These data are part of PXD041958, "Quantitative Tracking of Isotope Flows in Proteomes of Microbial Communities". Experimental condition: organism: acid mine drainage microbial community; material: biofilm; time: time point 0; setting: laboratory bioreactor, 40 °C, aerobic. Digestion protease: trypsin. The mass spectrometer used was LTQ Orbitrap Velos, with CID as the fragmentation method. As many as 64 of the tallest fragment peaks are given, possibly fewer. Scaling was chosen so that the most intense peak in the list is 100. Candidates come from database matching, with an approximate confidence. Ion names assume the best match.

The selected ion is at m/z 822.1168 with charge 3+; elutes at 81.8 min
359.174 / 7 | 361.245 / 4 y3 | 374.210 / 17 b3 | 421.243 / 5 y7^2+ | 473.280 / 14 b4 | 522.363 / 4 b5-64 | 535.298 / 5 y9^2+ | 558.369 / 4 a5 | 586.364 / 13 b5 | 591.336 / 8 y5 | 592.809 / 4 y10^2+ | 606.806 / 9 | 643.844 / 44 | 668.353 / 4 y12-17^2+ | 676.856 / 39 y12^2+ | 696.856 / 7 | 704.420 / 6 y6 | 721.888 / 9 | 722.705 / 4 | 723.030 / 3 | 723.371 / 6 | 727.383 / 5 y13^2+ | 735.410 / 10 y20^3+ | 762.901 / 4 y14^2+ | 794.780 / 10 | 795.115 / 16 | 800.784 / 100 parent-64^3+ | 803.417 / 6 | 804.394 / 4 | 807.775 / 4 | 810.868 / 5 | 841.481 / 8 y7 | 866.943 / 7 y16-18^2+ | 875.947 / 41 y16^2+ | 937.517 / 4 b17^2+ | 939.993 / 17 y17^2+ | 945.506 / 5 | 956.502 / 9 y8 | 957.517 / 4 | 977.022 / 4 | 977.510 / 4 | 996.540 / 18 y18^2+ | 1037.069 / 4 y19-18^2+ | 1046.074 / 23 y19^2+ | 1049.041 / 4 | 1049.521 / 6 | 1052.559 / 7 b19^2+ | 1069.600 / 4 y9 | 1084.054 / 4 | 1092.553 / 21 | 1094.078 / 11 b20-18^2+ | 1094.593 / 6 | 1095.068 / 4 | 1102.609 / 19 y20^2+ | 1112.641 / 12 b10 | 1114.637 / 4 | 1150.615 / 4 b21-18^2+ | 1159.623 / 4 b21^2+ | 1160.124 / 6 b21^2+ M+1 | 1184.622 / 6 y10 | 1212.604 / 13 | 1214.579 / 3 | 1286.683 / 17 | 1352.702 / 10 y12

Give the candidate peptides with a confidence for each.
M(ox)IIVLKPEATPADLDHLTETLK (confidence 0.99)